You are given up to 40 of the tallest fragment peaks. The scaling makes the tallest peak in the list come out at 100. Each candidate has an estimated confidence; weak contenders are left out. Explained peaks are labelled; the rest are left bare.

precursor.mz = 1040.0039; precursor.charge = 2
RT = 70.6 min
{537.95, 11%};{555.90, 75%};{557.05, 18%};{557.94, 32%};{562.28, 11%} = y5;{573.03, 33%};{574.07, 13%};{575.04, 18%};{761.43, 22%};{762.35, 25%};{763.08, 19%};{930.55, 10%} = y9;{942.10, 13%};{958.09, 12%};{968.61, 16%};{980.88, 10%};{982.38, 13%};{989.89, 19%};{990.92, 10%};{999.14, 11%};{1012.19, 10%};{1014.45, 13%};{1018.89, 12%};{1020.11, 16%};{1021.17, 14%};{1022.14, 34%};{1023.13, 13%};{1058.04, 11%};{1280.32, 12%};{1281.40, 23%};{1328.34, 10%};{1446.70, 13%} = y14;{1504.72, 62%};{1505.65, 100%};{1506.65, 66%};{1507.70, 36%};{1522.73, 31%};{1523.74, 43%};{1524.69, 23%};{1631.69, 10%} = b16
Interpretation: EFGGLETGDDQAALLNPGFK
Assignment confidence: probable
Modified residues: none
Elemental formula: C92H139N23O32
Precursor mass error: -1.2 ppm
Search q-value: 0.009
Neutral mass: 2077.993 Da
Residues the ladder does not order: E1-E6, T7-Q11, A12-L15, P17-K20

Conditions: The peptides come from proteins digested with trypsin. The fragmentation method was CID. Fragment tolerance: 0.5 m/z.